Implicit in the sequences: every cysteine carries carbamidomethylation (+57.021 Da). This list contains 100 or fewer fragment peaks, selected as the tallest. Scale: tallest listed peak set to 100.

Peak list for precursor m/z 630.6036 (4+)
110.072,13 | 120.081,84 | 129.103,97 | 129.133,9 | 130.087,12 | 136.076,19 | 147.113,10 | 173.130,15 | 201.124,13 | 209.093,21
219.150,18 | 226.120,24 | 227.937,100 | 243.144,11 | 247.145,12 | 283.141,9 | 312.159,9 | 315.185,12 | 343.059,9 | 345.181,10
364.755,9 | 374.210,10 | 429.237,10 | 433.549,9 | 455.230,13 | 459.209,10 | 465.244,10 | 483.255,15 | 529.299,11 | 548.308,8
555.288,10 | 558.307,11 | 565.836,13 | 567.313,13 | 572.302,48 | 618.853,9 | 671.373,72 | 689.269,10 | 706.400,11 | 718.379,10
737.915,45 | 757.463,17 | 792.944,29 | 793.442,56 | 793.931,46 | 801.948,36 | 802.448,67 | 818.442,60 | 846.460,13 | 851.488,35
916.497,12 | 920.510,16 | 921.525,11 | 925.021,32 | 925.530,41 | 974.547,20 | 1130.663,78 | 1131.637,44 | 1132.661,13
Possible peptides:
* NKESLVFVQTDKPIYKPGQTVK [99%]
Calculated mass: 2518.3795 Da | Mass error: +2.3 ppm | Explained intensity: 71% | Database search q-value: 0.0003 | Precursor neutral mass: 2518.385 Da | Order not fixed by the main ion series: E3-L5, T10-K12, P13-I14, P17-V21
Interpreted peaks: y1 = 147.113 | y6^2+ = 315.185 | y7 = 757.463 | y8 = 920.510 | y10 = 1130.663 | y10^2+ = 565.836 | y13^2+ = 737.915 | y14^2+ = 801.948 | y15^2+ = 851.488 | y16^2+ = 925.021 | y17^2+ = 974.547 | y21^3+ = 802.448 | b2 = 243.144 | b5 = 572.302 | b6 = 671.373 | b7 = 818.442 | y1-H2O = 129.103 | y1-NH3 = 130.087 | y14-H2O^2+ = 792.944 | y14-NH3^2+ = 793.442 | y16-NH3^2+ = 916.497 | b2-NH3 = 226.120 | b5-NH3 = 555.288 | SL-CO internal = 173.130 | SL internal = 201.124 | VF-CO internal = 219.150 | VF internal = 247.145 | PGQ internal = 283.141 | PIY internal = 374.210 | ESLV internal = 429.237 | PGQTV internal = 483.255 | imm F = 120.081 | imm Y = 136.076 | y16^2+ M+1 = 925.530

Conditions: Organisms in this study: Mus musculus and Heterocephalus glaber. Sample conditions: extract: in-gel tryptic digest. The digestion used trypsin. Recorded with HCD fragmentation (instrument: Orbitrap Exploris 480).